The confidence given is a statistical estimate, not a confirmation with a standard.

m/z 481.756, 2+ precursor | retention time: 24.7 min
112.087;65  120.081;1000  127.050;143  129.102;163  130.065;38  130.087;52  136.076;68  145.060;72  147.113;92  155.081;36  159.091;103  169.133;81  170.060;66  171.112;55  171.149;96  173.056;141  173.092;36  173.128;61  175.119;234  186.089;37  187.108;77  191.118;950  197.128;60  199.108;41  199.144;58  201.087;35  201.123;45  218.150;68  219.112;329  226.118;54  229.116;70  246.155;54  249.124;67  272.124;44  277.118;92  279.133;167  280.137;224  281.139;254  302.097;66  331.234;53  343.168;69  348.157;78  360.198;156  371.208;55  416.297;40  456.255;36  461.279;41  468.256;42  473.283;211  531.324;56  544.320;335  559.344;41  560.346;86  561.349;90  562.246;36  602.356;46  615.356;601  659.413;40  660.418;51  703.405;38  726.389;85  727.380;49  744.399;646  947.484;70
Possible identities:
#1 AFEAALNAR 0.99
Modifications: none
Chemical formula: C42H67N13O13
Calculated monoisotopic mass: 961.4981 Da
Bond coverage: 7 of 8
Marked peaks:
112.087,Imm-R-NH3
120.081,Imm-F
173.092,internal-EA-CO
175.119,y1
186.089,internal-NA
191.118,a2
201.087,internal-EA
219.112,b2
246.155,y2
249.124,internal-FE-CO
272.124,internal-EAA
277.118,internal-FE
343.168,y3-NH3
348.157,b3
360.198,y3
456.255,y4-NH3
473.283,y4
544.320,y5
615.356,y6
726.389,y7-H2O
744.399,y7

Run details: Protease: trypsin. Peptides were fragmented with HCD and the spectra were recorded on Q Exactive.